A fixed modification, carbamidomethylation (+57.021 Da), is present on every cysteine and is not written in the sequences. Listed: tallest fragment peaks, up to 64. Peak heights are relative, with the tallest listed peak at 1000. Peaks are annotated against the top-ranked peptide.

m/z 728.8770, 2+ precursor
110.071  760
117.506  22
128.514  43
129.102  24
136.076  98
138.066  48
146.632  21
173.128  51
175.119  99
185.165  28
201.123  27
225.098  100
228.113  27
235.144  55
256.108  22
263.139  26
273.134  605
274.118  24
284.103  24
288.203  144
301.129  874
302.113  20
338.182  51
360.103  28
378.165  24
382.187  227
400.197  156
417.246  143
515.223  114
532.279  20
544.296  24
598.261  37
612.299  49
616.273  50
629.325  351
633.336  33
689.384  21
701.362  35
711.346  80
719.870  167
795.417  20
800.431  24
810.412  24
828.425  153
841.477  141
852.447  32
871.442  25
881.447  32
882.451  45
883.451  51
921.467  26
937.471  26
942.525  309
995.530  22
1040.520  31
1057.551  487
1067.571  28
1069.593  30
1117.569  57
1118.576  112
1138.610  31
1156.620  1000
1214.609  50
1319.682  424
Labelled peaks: Imm-H (110.071), Imm-Y (136.076), y1 (175.119), internal-YV-CO (235.144), internal-YV (263.139), a2 (273.134), y2 (288.203), b2 (301.129), internal-YVD (378.165), b3-H2O (382.187), b3 (400.197), y3 (417.246), b4 (515.223), b5-H2O (598.261), y5-NH3 (612.299), b5 (616.273), y5 (629.325), b6-H2O (711.346), precursor-H2O²⁺ (719.870), a7 (800.431), b7-H2O (810.412), b7 (828.425), y7 (841.477), y8 (942.525), y9 (1057.551), y10-H2O (1138.610), y10 (1156.620), y11 (1319.682)
Interpretation: HYVDTLVPDELR
Confidence in the match: confident, 99%
Not ruled out: none
Modified residues: none
Chemical formula: C65H101N17O21
Calculated mass: 1455.7358 Da
Intensity explained: 84%
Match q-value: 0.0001
Protein match: Phosphoenolpyruvate carboxylase (ppc, D6B2N8)
Position in protein: 826-837
Taxon: Streptomyces albidoflavus

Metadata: Cleaved with trypsin. Note that the data were acquired on Orbitrap Exploris 480 with HCD fragmentation.